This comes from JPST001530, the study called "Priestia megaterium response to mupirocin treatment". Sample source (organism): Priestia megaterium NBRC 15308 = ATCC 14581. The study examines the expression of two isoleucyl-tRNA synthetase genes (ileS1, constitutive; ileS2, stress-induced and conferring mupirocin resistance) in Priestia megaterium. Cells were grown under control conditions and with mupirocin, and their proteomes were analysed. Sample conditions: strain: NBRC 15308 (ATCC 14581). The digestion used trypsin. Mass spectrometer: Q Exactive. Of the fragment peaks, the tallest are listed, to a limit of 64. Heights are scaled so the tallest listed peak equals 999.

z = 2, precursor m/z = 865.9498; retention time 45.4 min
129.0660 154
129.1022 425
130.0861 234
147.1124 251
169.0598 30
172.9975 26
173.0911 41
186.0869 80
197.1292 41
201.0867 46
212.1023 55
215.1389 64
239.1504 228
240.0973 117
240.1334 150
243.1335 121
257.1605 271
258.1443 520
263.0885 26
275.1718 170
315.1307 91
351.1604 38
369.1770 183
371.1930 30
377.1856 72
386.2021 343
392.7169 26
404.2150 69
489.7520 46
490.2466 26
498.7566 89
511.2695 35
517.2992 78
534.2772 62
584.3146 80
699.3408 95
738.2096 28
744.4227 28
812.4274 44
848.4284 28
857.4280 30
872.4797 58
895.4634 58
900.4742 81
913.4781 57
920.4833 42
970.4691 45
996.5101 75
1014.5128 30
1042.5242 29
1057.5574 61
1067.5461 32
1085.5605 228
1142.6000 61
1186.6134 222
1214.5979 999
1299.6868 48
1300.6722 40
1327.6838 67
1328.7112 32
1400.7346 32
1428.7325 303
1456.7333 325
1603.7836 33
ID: ANEIRDLTTAEIEQK
P(correct): 0.65
Could also be: ANELRDLTTAEIEQK 0.35
The I/L forms fit the peaks equally well.
Measured neutral mass: 1729.885 Da
Assigned peaks for the first candidate: y1-H2O (129.1022) | y1-NH3 (130.0861) | y1 (147.1124) | b2-NH3 (169.0598) | int(TA) (173.0911) | b2 (186.0869) | int(LT-H2O) (197.1292) | int(AE) (201.0867) | int(LT) (215.1389) | int(EI) (243.1335) | y2-H2O (257.1605) | y2-NH3 (258.1443) | y2 (275.1718) | b3 (315.1307) | int(IEQ) (371.1930) | y3-H2O (386.2021) | y3 (404.2150) | b9-H2O++ (498.7566) | y4 (517.2992) | b10-H2O++ (534.2772) | b5 (584.3146) | b6 (699.3408) | b7 (812.4274) | precursor-NH3++ (857.4280) | b8-H2O (895.4634) | b8 (913.4781) | b9-H2O (996.5101) | b9 (1014.5128) | b10-H2O (1067.5461) | b10 (1085.5605) | a11 (1186.6134) | b11 (1214.5979) | a12 (1299.6868) | b12 (1327.6838) | a13 (1428.7325) | b13 (1456.7333)